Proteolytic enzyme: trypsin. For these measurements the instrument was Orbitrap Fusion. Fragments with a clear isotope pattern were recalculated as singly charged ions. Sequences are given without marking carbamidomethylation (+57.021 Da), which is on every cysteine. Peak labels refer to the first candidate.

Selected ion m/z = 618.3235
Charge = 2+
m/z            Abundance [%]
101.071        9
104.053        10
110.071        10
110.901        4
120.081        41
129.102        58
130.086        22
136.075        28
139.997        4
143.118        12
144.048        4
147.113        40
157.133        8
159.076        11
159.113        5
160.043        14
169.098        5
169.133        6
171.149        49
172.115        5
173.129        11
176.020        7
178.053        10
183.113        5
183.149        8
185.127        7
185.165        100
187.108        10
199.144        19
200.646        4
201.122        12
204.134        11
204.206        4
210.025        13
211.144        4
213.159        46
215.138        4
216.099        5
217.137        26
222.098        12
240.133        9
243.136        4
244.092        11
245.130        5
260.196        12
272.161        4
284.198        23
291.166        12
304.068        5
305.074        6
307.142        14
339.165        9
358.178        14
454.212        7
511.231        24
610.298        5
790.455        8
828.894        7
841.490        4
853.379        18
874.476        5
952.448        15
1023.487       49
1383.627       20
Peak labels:
| m/z | ion |
|---|---|
| 147.113 | y1 |
| 307.142 | y2 |
| 454.212 | y3 |
| 511.231 | y4 |
| 610.298 | y5 |
| 853.379 | y7 |
| 952.448 | y8 |
| 1023.487 | y9 |
| 213.159 | b2 |
| 284.198 | b3 |
| 129.102 | y1-H2O |
| 130.086 | y1-NH3 |
| 185.165 | a2 |
| 157.133 | int IA-CO |
| 185.127 | int IA |
| 216.099 | int DQ-CO |
| 244.092 | int DQ |
| 101.071 | imm(Q) |
| 120.081 | imm(F) |
Hits:
- VIAVDQVGFCK, 99%
Modifications: only the fixed ones | Calculated monoisotopic mass: 1234.6380 Da | Mass error: -4.5 ppm | Bonds covered: 8 of 10 | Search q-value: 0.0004 | Residues whose order the peaks leave open: V1-I2, D5-Q6